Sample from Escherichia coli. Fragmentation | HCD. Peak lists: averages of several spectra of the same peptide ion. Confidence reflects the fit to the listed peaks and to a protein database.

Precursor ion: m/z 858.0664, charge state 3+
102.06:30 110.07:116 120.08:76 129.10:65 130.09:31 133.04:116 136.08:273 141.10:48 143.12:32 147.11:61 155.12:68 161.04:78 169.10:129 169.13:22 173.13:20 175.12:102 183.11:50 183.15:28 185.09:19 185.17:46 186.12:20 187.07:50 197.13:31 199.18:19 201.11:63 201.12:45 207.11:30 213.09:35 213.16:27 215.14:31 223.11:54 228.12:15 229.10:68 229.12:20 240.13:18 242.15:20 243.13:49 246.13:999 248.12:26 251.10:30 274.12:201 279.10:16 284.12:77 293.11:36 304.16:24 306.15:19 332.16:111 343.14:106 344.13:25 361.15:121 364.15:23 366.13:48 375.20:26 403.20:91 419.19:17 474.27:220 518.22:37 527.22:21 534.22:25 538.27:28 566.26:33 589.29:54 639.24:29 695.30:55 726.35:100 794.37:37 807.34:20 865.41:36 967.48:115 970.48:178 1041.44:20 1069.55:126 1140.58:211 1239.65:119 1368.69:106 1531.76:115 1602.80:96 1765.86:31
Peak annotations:
102.06	immonium E
110.07	immonium H
133.04	a1
136.08	immonium Y
141.10	int(PA-CO)
169.10	int(PA)
173.13	int(IS-CO)
175.12	y1
183.11	int(IS-H2O)
185.09	int(DP-CO)
185.17	int(VI-CO)
201.12	int(IS)
213.09	int(DP)
213.16	int(VI)
215.14	int(LE-CO)
223.11	int(SY-CO)
229.12	int(EV)
243.13	int(LE)
246.13	a2
251.10	int(SY)
274.12	b2
279.10	int(YD)
284.12	int(DPA)
293.11	int(YE)
304.16	y2
306.15	int(AYA)
332.16	int(PAY)
343.14	b3-H2O
361.15	b3
364.15	int(AYE)
366.13	int(SYD)
403.20	int(PAYA)
474.27	y4
527.22	int(YAYE)
566.26	int(PAYAY)
589.29	y5
639.24	b5
695.30	int(PAYAYE)
726.35	y6
807.34	b7
967.48	y17 2+
970.48	y8
1041.44	b9
1069.55	y9
1140.58	y10
1239.65	y11
1368.69	y12
1531.76	y13
1602.80	y14
1765.86	y15
Sequence: C[Carbamidomethyl]ISYDPAYAYEVAVIMHDGLER (firm, 99%)
Mods: carbamidomethylation on C1; Formula: C114H170N28O36S2; Calculated monoisotopic mass: 2571.1774 Da; Intensity explained: 82%; Backbone bonds with an ion: 16 of 21; Residues whose order the peaks leave open: C1-I2, Y4-D5, P6-A7, I15-M16, G19-L20